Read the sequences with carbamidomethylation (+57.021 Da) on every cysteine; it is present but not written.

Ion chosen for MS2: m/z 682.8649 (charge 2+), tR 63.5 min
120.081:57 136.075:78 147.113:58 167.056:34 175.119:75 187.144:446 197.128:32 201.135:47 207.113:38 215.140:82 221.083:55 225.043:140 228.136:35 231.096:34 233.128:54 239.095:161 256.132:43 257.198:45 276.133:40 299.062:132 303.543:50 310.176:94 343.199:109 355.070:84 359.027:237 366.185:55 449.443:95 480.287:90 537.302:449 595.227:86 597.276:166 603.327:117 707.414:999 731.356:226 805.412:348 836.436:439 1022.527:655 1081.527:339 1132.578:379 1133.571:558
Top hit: TIQWEGLGGLYK - 0.99
Elemental formula: C64H97N15O18 | Monoisotopic mass: 1363.7136 Da | Error: +1.2 ppm | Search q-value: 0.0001 | Observed mass: 1363.715 Da | Order not fixed by the main ion series: T1-I2, G6-L7, G9-L10
Ions assigned:
m/z 136.075: Y immonium
m/z 147.113: y1
m/z 187.144: a2
m/z 197.128: b2-H2O
m/z 215.140: b2
m/z 228.136: int(GLG)
m/z 310.176: y2
m/z 343.199: b3
m/z 480.287: y4
m/z 537.302: y5
m/z 707.414: y7
m/z 836.436: y8
m/z 1022.527: y9
m/z 1132.578: y10-H2O
m/z 1133.571: y10-NH3

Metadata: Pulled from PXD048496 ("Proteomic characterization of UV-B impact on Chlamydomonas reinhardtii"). The origin of the sample is Chlamydomonas reinhardtii. Recorded for this sample: material: cells, membrane-enriched pellet; treatment: control (UV-B blocked); time: 16 h; medium: High Salt Medium. Enzymatic digestion was performed using trypsin. These spectra were measured on Q Exactive HF.